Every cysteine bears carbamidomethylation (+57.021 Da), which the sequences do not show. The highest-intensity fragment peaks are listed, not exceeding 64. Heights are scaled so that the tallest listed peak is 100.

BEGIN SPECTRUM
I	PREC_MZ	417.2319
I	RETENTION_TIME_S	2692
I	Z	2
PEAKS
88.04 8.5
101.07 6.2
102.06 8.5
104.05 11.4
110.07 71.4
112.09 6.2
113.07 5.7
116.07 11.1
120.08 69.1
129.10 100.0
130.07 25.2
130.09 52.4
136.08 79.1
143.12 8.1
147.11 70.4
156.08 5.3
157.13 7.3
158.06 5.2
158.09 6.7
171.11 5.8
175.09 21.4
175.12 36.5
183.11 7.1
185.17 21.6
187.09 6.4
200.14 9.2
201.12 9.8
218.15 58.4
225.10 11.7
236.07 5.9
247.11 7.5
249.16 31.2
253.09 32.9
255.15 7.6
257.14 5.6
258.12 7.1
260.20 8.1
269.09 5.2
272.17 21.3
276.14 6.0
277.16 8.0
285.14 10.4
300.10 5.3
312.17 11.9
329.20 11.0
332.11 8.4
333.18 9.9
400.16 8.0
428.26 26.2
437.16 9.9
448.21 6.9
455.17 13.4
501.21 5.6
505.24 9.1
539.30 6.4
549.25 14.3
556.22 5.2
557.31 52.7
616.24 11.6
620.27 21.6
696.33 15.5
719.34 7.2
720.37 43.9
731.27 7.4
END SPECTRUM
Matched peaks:
* 102.06 = imm E
* 112.09 = imm R-NH3
* 136.08 = imm Y
* 158.09 = y1-NH3
* 175.12 = y1
* 249.16 = a2
* 255.15 = y2-NH3
* 272.17 = y2
* 277.16 = b2
* 312.17 = y3-NH3
* 329.20 = y3
* 428.26 = y4
* 539.30 = y5-H2O
* 557.31 = y5
* 720.37 = y6
Rank 1: IYEVGPR (99%)
Elemental formula: C38H60N10O11
Matched intensity: 29%
Backbone bonds with an ion: 6 of 6
Measured neutral mass: 832.449 Da
Residues the ladder does not order: none

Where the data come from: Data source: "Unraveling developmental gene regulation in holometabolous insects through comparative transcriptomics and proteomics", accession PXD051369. Sample organism: Bombyx mori. The sample: material: whole animal; time: egg, freshly laid (white); stage: egg. For digestion, trypsin was used. Setup: Orbitrap Exploris 480, HCD.